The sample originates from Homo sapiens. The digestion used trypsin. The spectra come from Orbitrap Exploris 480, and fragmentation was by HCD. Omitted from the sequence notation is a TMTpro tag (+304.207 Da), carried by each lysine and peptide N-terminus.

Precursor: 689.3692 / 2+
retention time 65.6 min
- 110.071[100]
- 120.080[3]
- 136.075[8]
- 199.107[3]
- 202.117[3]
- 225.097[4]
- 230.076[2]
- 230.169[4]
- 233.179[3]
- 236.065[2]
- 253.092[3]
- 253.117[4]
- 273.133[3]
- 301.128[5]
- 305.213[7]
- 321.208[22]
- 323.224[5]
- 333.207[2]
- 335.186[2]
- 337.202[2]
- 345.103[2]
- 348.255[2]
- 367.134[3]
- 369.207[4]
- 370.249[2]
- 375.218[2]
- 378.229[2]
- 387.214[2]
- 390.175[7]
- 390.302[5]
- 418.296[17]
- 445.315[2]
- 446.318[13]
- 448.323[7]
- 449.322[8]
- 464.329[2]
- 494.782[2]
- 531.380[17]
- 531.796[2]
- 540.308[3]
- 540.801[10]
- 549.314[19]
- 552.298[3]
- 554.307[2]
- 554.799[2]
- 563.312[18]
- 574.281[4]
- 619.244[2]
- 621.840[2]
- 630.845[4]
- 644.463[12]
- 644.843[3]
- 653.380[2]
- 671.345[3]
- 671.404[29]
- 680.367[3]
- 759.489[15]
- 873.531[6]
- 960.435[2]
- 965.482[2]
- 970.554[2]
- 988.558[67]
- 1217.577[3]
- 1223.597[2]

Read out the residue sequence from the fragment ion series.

The precursor at m/z 689.3692, charge 2+, has a neutral mass of 1376.724 Da.

For the y series, read from the C-terminus and start from water plus a proton (19.018):
y2 253.117: +234.099 = a gap that may be A + Y, or F + S, or H + P (this step gives no order)
y3 390.175: +137.058 = H
y5 619.244: +229.069 = a gap that may be D + N (this step gives no order)
y(n) 960.435: +341.191 = a gap, not read here
Whole peptide (MH+) minus the last y ion: 417.30 = L/I with the terminal +304.21

Take a proton (1.007) as the start and read the b series from the N-terminus:
b1 418.296: +417.289 = L/I with the terminal +304.21
b2 531.380: +113.084 = L/I
b3 644.463: +113.083 = L/I
b4 759.489: +115.026 = D
b5 873.531: +114.042 = N
b6 988.558: +115.027 = D
MH+ minus water minus the last b ion: 371.16 = a gap, not read here

These singly charged ions give only part of the sequence: LLLDNDH[234.099]. Mass does not tell L from I, so L stands for either.

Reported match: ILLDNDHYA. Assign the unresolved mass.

- YA: calculated 234.100, observed 234.099
The peptide's calculated mass is 1376.726 Da.

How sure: 99%
Assigned peaks: {"110.071": "immonium H", "136.075": "immonium Y", "225.097": "internal DH-CO", "230.076": "internal DN", "253.092": "internal DH", "253.117": "y2", "273.133": "internal HY-CO", "301.128": "internal HY", "305.213": "intact tag", "345.103": "internal DND", "367.134": "internal NDH", "390.175": "y3", "390.302": "a1", "418.296": "b1", "531.380": "b2", "554.307": "b7-H2O++", "554.799": "b7-NH3++", "563.312": "b7++", "619.244": "y5", "644.463": "b3", "644.843": "b8++", "680.367": "precursor-H2O++", "759.489": "b4", "873.531": "b5", "960.435": "y8", "970.554": "b6-H2O", "988.558": "b6"}